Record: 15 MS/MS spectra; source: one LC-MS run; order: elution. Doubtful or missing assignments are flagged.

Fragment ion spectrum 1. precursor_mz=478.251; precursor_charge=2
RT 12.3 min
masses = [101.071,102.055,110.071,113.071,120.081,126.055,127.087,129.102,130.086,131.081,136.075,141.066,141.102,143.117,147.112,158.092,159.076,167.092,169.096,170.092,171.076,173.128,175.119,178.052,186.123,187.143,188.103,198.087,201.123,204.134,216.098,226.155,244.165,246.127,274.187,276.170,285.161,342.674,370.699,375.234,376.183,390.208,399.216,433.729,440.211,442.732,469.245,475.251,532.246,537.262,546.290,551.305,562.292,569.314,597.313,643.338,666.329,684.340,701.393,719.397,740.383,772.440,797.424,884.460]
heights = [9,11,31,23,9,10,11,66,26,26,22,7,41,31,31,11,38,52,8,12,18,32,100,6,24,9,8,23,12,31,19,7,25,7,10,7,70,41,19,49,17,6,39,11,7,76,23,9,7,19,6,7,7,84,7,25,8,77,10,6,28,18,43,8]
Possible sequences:
#1 ASLDH[Carbamidomethyl]TVR - 0.75
#2 another sequence or form - 0.25
Neutral mass: 954.487 Da
Peak annotations:
175.119 → y1 +R
274.187 → y2 +V
375.234 → y3 +T
569.314 → y4 +H[Carbamidomethyl]
285.161 → y4++
684.340 → y5 +D
342.674 → y5++
797.424 → y6 +L
399.216 → y6++
884.460 → y7 +S
442.732 → y7++
159.076 → b2 +AS
158.092 → y1-NH3
551.305 → y4-H2O
666.329 → y5-H2O
390.208 → y6-H2O++
433.729 → y7-H2O++
141.066 → b2-H2O
131.081 → a2
244.165 → a3
469.245 → precursor-H2O++
173.128 → int SL-CO
201.123 → int SL
110.071 → immonium H

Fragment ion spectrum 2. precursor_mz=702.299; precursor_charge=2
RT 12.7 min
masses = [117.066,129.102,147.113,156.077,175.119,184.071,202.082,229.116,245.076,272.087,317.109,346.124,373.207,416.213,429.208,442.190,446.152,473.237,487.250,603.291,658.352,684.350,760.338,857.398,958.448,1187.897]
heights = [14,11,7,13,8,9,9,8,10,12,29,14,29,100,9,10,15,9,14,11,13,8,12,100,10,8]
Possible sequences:
#1 [Carbamidomethyl]-SGDETPGSEAPGDK - 0.75
#2 another sequence or form - 0.25
Neutral mass: 1402.583 Da
Peak annotations:
147.113 → y1 +K
416.213 → y4 +PGD
487.250 → y5 +A
760.338 → y8 +GSE
857.398 → y9 +P
429.208 → y9++
958.448 → y10 +T
202.082 → b2 +[Carbamidomethyl]-SG
317.109 → b3 +D
446.152 → b4 +E
129.102 → y1-H2O
184.071 → b2-H2O
117.066 → a1
245.076 → int DE
346.124 → int DET
442.190 → int PGSEA

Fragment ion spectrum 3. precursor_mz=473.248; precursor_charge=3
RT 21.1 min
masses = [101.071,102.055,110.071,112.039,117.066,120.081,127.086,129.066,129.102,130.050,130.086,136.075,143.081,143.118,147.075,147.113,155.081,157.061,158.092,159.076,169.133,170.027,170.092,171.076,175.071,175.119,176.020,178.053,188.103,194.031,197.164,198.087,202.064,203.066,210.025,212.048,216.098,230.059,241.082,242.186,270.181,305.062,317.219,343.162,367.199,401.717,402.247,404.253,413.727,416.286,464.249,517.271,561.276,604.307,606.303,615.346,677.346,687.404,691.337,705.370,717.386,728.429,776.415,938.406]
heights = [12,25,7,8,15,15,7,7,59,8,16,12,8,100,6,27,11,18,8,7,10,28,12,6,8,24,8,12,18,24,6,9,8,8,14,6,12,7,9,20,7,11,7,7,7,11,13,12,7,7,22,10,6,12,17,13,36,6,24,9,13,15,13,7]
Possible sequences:
#1 LKGELE[Carbamidomethyl]SSDQVR - 0.15
#2 LKGE[Carbamidomethyl]LESSDQVR - 0.10
#3 [Carbamidomethyl]-LKGELESSDQVR - 0.10
#4 another sequence or form - 0.65
The doubt is over which residue is modified.
Neutral mass: 1416.722 Da
Peak annotations under the best match:
175.119 → y1 +R
402.247 → y3 +QV
517.271 → y4 +D
604.307 → y5 +S
691.337 → y6 +S
242.186 → b2 +LK
158.092 → y1-NH3
101.071 → immonium Q
102.055 → immonium E

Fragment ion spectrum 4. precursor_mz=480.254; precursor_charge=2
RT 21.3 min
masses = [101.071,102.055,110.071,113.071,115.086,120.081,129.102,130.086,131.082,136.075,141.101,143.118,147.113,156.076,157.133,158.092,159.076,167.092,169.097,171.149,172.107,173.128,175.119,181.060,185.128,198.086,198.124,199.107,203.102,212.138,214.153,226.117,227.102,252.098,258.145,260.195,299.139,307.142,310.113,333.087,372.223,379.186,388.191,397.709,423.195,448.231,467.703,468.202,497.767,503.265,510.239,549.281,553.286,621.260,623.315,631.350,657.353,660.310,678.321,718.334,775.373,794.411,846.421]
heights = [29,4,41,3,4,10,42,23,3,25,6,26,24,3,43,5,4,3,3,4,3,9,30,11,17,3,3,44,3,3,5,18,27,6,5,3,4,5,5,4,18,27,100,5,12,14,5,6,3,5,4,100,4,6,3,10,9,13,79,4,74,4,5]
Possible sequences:
#1 LAPETC[Propionamide]VR - 0.75
#2 another sequence or form - 0.25
Neutral mass: 958.493 Da
Peak annotations:
175.119 → y1 +R
448.231 → y3 +C[Propionamide]V
549.281 → y4 +T
678.321 → y5 +E
775.373 → y6 +P
388.191 → y6++
846.421 → y7 +A
185.128 → b2 +LA
158.092 → y1-NH3
660.310 → y5-H2O
379.186 → y6-H2O++
157.133 → a2
141.101 → int AP-CO
169.097 → int AP
199.107 → int PE-CO
227.102 → int PE
102.055 → immonium E

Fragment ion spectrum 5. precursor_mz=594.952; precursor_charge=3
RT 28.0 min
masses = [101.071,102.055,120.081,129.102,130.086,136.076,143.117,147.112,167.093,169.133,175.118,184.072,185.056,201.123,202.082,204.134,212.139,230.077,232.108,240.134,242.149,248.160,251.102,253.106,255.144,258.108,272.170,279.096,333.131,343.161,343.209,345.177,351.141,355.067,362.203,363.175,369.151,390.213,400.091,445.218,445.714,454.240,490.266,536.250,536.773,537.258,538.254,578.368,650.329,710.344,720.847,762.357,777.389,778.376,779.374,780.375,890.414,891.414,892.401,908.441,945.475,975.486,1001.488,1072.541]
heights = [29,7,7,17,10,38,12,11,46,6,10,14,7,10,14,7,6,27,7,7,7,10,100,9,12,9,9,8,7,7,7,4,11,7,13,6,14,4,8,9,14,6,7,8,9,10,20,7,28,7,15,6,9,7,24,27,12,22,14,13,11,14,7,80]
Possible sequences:
#1 NDISSH[Carbamidomethyl]PPVEGSYAPR - 0.70
#2 another sequence or form - 0.30
Neutral mass: 1781.834 Da
Peak annotations:
175.118 → y1 +R
272.170 → y2 +P
343.209 → y3 +A
650.329 → y6 +GSY
779.374 → y7 +E
975.486 → y9 +PV
1072.541 → y10 +P
536.773 → y10++
720.847 → y13++ +SSH[Carbamidomethyl]
777.389 → y14++ +I
230.077 → b2 +ND
343.161 → b3 +I
255.144 → y2-NH3
202.082 → a2
351.141 → int SSH[Carbamidomethyl]-H2O
369.151 → int SSH[Carbamidomethyl]
102.055 → immonium E
136.076 → immonium Y

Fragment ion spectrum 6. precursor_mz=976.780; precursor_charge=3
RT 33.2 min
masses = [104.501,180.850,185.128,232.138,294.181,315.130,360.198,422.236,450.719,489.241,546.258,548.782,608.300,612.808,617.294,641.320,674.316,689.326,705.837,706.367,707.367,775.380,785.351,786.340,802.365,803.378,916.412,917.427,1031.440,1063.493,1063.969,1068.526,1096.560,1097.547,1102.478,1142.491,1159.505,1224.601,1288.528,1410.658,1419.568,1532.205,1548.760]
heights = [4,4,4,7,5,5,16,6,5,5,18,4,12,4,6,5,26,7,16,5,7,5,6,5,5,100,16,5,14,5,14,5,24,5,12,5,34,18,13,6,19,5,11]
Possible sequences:
#1 RPQYSNPPVQGEVMENADNQGAGEQGR - 0.90
Backbone bonds with an ion: 11 of 26; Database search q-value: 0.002; Protein match: MYB-1a (Ybx1, Q60950); Neutral mass: 2927.318 Da; Order not fixed by the main ion series: R1-G11, E12-N16, G26-R27
Peak annotations:
232.138 → y2 +GR
360.198 → y3 +Q
489.241 → y4 +E
546.258 → y5 +G
617.294 → y6 +A
674.316 → y7 +G
916.412 → y9 +NQ
1031.440 → y10 +D
1102.478 → y11 +A
1224.601 → b11
612.808 → b11++
1063.969 → b19++
785.351 → y8-NH3
294.181 → int PPV
422.236 → int PPVQ
608.300 → int PPVQGE

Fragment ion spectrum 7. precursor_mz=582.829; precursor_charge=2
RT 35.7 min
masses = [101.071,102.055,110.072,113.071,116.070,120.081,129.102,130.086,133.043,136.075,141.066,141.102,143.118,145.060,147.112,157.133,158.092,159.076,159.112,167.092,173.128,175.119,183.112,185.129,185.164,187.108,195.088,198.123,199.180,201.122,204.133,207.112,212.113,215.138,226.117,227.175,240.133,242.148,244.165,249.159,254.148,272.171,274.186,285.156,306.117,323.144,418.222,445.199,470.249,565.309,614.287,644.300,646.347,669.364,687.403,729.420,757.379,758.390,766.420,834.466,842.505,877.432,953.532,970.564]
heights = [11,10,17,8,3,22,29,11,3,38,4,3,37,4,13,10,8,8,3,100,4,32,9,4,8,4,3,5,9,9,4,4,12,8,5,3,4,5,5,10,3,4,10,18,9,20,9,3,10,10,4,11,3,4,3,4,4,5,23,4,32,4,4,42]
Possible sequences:
#1 H[Carbamidomethyl]QLQLLAER - 0.70
#2 [Carbamidomethyl]-HQLQLLAER - 0.20
The doubt is over which residue is modified.
Protein match: Glutamine--tRNA ligase (Qars1, Q8BML9); Neutral mass: 1163.643 Da
Peak annotations under the best match:
175.119 → y1 +R
729.420 → y6
842.505 → y7 +L
970.564 → y8 +Q
323.144 → b2 +H[Carbamidomethyl]Q
158.092 → y1-NH3
953.532 → y8-NH3
306.117 → b2-NH3
418.222 → b3-H2O
167.092 → a1
101.071 → immonium Q
102.055 → immonium E
110.072 → immonium H

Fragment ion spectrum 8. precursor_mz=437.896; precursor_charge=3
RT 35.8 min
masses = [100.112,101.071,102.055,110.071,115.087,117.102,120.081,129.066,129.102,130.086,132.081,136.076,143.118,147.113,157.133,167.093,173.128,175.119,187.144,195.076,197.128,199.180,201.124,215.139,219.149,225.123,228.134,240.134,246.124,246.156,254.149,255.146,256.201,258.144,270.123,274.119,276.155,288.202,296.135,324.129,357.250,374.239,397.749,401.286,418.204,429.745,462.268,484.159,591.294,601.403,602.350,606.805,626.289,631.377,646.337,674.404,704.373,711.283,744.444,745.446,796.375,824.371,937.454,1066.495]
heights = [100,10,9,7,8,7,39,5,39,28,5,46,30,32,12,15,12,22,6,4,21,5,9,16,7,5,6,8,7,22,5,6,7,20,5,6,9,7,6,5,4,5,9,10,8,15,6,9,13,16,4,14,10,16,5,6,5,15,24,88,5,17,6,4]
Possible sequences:
#1 VC[Carbamidomethyl]EH[Carbamidomethyl]LNLLEK - 0.35
#2 another sequence or form - 0.65
Neutral mass: 1310.666 Da
Peak annotations:
147.113 → y1 +K
276.155 → y2 +E
462.268 → y7++
606.805 → y9++ +C[Carbamidomethyl]E
129.102 → y1-H2O
130.086 → y1-NH3
258.144 → y2-H2O
102.055 → immonium E
110.071 → immonium H

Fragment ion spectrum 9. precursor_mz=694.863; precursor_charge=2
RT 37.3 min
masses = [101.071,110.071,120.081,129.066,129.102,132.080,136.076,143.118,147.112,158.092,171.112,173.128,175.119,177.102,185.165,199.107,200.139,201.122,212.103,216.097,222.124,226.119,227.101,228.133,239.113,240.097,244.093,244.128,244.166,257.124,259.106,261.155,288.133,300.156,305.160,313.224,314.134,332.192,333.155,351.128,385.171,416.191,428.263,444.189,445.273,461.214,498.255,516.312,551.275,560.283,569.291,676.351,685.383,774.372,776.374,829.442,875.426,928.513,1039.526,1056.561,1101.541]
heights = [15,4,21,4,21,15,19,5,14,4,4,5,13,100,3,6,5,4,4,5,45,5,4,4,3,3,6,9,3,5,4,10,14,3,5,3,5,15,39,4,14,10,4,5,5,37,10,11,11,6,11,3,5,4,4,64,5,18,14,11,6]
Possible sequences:
#1 [Carbamidomethyl]-FQQVPTDALANK - 0.75
#2 another sequence or form - 0.25
Neutral mass: 1387.711 Da
Peak annotations:
147.112 → y1 +K
261.155 → y2 +N
332.192 → y3 +A
445.273 → y4 +L
516.312 → y5 +A
829.442 → y8 +PTD
928.513 → y9 +V
1056.561 → y10 +Q
333.155 → b2 +[Carbamidomethyl]-FQ
461.214 → b3 +Q
560.283 → b4 +V
129.102 → y1-H2O
244.128 → y2-NH3
444.189 → b3-NH3
1039.526 → b9-H2O
177.102 → a1
305.160 → a2
171.112 → int PT-CO
199.107 → int PT
200.139 → int QV-CO
228.133 → int QV
257.124 → int QQ
300.156 → int DAL
314.134 → int PTD
385.171 → int PTDA
498.255 → int PTDAL
569.291 → int PTDALA
101.071 → immonium Q
120.081 → immonium F

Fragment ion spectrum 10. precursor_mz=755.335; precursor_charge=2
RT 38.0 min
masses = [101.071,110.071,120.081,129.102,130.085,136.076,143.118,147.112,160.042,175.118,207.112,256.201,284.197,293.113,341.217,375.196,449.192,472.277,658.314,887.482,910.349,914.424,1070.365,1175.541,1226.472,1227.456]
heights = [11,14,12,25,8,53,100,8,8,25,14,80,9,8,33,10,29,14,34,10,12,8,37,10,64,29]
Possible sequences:
#1 [Carbamidomethyl]-LLGVC[Carbamidomethyl]C[Carbamidomethyl]SVDNC[Carbamidomethyl]R - 0.60
#2 another sequence or form - 0.40
Neutral mass: 1508.655 Da
Peak annotations:
175.118 → y1 +R
449.192 → y3 +NC[Carbamidomethyl]
910.349 → y7
1070.365 → y8 +C[Carbamidomethyl]
1226.472 → y10 +GV
284.197 → b2 +[Carbamidomethyl]-LL
341.217 → b3 +G
143.118 → a1
256.201 → a2

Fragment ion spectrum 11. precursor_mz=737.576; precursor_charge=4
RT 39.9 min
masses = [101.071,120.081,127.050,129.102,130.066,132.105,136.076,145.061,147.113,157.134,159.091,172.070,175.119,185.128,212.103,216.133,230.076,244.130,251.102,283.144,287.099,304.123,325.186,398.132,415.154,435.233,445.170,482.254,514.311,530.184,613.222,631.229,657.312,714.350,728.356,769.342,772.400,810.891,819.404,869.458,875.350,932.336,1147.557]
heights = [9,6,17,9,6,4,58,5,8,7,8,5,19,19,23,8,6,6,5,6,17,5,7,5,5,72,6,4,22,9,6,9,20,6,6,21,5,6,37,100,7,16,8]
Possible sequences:
#1 [Carbamidomethyl]-NDQDTWDYTNPNLSGQGDPGSNPNKR - 0.40
#2 another sequence or form - 0.60
Neutral mass: 2946.275 Da
Peak annotations:
175.119 → y1 +R
514.311 → y4 +PNK
772.400 → y7 +GSN
869.458 → y8 +P
435.233 → y8++
657.312 → y13++
819.404 → y16++ +PNL
172.070 → b1 +[Carbamidomethyl]-N
287.099 → b2 +D
415.154 → b3 +Q
530.184 → b4 +D
631.229 → b5 +T
932.336 → b7 +WD
810.891 → y16-NH3++
398.132 → b3-NH3
613.222 → b5-H2O
127.050 → int SG-H2O
145.061 → int SG
212.103 → int NP
325.186 → int PNL
101.071 → immonium Q
136.076 → immonium Y
159.091 → immonium W

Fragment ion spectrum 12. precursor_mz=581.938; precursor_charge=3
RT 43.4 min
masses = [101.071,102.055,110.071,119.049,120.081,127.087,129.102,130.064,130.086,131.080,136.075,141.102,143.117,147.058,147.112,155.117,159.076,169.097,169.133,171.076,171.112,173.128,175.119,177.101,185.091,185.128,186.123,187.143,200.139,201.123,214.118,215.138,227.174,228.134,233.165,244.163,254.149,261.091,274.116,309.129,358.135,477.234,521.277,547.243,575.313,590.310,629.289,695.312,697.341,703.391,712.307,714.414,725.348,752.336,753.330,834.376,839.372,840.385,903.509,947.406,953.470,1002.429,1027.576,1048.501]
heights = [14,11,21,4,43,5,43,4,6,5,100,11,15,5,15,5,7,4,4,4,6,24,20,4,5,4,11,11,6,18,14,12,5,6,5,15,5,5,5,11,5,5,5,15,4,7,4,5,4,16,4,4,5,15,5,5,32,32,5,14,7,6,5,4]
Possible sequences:
#1 ASLNGADIYSGC[Propionamide]C[Carbamidomethyl]TLK - 0.90
Backbone bonds with an ion: 8 of 15; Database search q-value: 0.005; Protein match: Heterogeneous nuclear ribonucleoprotein L (Hnrnpl, Q8R081); Neutral mass: 1742.792 Da; Order not fixed by the main ion series: A1-S2, L3-D7, C13-L15
Peak annotations:
147.112 → y1 +K
521.277 → y4 +C[Carbamidomethyl]TL
695.312 → y5 +C[Propionamide]
752.336 → y6 +G
839.372 → y7 +S
1002.429 → y8 +Y
159.076 → b2 +AS
629.289 → b7
129.102 → y1-H2O
130.086 → y1-NH3
254.149 → b3-H2O
725.348 → b8-NH3
131.080 → a2
244.163 → a3
358.135 → int NGAD
136.075 → immonium Y

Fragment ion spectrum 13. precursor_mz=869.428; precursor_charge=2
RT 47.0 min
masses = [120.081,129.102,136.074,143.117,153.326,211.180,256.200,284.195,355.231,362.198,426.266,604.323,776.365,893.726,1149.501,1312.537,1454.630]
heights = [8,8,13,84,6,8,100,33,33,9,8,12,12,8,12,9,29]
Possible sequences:
#1 [Carbamidomethyl]-LIAAYC[Carbamidomethyl]NVGDIEGASK - 0.35
#2 another sequence or form - 0.65
Neutral mass: 1736.841 Da
Peak annotations:
362.198 → y4
604.323 → y6 +IE
776.365 → y8 +GD
1149.501 → y11 +C[Carbamidomethyl]NV
1454.630 → y14 +AAY
284.195 → b2 +[Carbamidomethyl]-LI
355.231 → b3 +A
426.266 → b4 +A
129.102 → y1-H2O
143.117 → a1
256.200 → a2
136.074 → immonium Y

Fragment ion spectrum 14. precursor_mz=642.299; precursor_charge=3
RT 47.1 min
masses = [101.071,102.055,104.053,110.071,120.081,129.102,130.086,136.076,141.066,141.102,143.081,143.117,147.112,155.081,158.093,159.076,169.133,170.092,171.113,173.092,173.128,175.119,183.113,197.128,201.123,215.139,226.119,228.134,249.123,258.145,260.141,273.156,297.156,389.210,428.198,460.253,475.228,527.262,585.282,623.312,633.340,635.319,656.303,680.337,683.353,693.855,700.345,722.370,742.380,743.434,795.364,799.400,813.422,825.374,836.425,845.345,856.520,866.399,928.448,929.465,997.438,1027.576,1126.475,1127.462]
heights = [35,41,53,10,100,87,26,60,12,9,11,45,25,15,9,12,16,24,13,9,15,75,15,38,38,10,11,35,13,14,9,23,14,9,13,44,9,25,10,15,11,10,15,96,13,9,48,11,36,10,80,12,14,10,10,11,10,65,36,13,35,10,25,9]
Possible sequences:
#1 [Carbamidomethyl]-SKPGAAMVEMADGYAVDR - 0.60
#2 SK[Carbamidomethyl]PGAAMVEMADGYAVDR - 0.10
#3 another sequence or form - 0.30
The doubt is over which residue is modified.
Neutral mass: 1923.875 Da
Peak annotations under the best match:
175.119 → y1 +R
389.210 → y3 +VD
460.253 → y4 +A
623.312 → y5 +Y
680.337 → y6 +G
795.364 → y7 +D
866.399 → y8 +A
997.438 → y9 +M
1126.475 → y10 +E
273.156 → b2 +[Carbamidomethyl]-SK
700.345 → b7
799.400 → b8 +V
928.448 → b9 +E
158.093 → y1-NH3
143.081 → int AA
143.117 → int AV-CO
155.081 → int PG
171.113 → int AV
226.119 → int PGA
297.156 → int PGAA
428.198 → int PGAAM
527.262 → int PGAAMV
102.055 → immonium E
104.053 → immonium M
136.076 → immonium Y

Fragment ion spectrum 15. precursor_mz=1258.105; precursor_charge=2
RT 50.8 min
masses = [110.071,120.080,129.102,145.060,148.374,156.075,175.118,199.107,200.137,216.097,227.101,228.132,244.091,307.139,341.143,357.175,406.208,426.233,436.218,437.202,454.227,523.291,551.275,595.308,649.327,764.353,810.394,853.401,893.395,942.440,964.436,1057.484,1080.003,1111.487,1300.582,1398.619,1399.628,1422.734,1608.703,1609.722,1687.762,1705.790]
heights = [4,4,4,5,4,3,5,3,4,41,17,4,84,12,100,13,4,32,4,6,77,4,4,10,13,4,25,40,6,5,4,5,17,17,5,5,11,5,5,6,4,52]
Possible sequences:
#1 [Carbamidomethyl]-DAIPENLPPLTADFAEDKDVC[Carbamidomethyl]K - 0.65
#2 another sequence or form - 0.35
Neutral mass: 2514.195 Da
Peak annotations:
307.139 → y2 +C[Carbamidomethyl]K
406.208 → y3 +V
649.327 → y5 +KD
764.353 → y6 +D
893.395 → y7 +E
964.436 → y8 +A
1111.487 → y9 +F
1398.619 → y12 +TAD
1705.790 → y15 +PPL
853.401 → y15++
1080.003 → y19++
244.091 → b2 +[Carbamidomethyl]-DA
357.175 → b3 +I
454.227 → b4 +P
810.394 → b7 +ENL
129.102 → y1-H2O
1687.762 → y15-H2O
436.218 → b4-H2O
145.060 → a1
216.097 → a2
426.233 → a4
199.107 → int PE-CO
200.137 → int NL-CO
227.101 → int PE
228.132 → int NL
341.143 → int PEN
551.275 → int PENLP
120.080 → immonium F

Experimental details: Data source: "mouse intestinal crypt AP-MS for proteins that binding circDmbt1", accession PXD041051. Source species: Mus musculus. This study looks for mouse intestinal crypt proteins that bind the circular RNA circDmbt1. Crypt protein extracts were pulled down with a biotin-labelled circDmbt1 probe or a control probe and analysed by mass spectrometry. The sample: material: intestinal crypt protein extract; treatment: control RNA probe pull-down; extract: biotin RNA probe pull-down eluate. Digested with trypsin. Measured on Q Exactive (HCD).